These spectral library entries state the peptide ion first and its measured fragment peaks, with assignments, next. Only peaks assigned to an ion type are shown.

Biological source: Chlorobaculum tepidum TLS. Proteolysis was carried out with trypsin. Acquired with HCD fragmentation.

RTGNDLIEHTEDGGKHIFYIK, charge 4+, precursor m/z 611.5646
544.248(100.0) <b5>
657.331(74.0) <b6>
899.457(72.7) <b8>
770.418(54.0) <b7>
410.739(32.2) <y6^2>
683.413(27.3) <y5>
570.329(26.5) <y4>
531.809(24.1) <y9^2>
607.312(22.1) <precursor-17^4>
260.196(22.1) <y2>
772.895(21.3) <y13^2>
518.762(20.2) <b9^2>
229.118(19.7) <internal DL>
423.259(19.1) <y3>
704.370(18.2) <y12^2>
820.474(17.7) <y6>
682.315(14.6) <b12-18^2>
625.307(14.6) <b17^3>
828.411(14.4) <y14-18^2>
871.462(14.0) <a8>
267.108(13.9) <internal EH>
766.377(13.7) <b20^3>
812.393(13.1) <b15^2>
569.283(12.4) <b10^2>
201.123(11.4) <internal DL-28>
249.097(9.7) <internal EH-18>
P(correct): 0.99

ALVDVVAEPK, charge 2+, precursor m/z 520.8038
757.408(100.0) <y7>
185.128(90.3) <b2>
244.166(89.8) <y2>
856.477(87.3) <y8>
543.314(37.3) <y5>
642.382(35.9) <y6>
444.245(30.1) <y4>
314.171(28.5) <internal VDV>
215.103(22.1) <internal VD>
355.198(21.1) <y3-18>
385.208(18.3) <internal DVVA>
284.197(14.7) <b3>
399.224(14.1) <b4>
226.155(14.0) <y2-18>
185.165(9.4) <internal LV-28>
300.155(9.1) <internal VAE>
373.208(8.8) <y3>
187.108(8.7) <internal VD-28>
213.160(5.3) <internal LV>
P(correct): 0.99